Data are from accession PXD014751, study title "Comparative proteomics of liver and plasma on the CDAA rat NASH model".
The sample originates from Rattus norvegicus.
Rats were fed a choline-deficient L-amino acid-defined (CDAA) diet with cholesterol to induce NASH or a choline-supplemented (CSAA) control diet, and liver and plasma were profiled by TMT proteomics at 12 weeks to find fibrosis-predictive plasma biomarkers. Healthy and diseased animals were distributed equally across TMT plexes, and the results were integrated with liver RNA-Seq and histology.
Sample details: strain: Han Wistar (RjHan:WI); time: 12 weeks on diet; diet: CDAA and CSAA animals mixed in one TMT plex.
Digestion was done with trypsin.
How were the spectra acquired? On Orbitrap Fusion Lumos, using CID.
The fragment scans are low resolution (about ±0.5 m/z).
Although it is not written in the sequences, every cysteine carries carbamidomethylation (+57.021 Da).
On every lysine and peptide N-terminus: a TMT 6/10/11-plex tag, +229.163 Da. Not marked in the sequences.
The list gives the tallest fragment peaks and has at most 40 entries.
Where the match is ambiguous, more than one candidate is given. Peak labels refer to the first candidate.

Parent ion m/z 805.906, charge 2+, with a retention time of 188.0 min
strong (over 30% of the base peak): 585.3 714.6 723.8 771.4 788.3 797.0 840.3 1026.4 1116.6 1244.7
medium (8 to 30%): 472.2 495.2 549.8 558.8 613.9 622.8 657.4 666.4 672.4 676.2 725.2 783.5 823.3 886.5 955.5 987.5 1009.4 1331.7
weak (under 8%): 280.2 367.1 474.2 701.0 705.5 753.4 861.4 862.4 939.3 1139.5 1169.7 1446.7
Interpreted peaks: 280.2: y2 +NF, 367.1: y3 +S, 495.2: y4 +Q, 725.2: y6 +TE, 840.3: y7 +D, 939.3: y8 +V, 1026.4: y9 +S, 1139.5: y10 +I, 472.2: b2 +EL, 585.3: b3 +I, 672.4: b4 +S, 771.4: b5 +V, 886.5: b6 +D, 987.5: b7 +T, 1116.6: b8 +E, 1244.7: b9 +Q, 1331.7: b10 +S, 823.3: y7-17, 1009.4: y9-17, 753.4: b5-18, 797.0: p-18(2+)
Candidate: ELISVDTEQSNF
Posterior probability: 99%
Calculated monoisotopic mass: 1609.8038 Da
Intensity explained: 69%
Specificity: one end was not made by the enzyme
Stretches of unproven order: E1-L2, N11-F12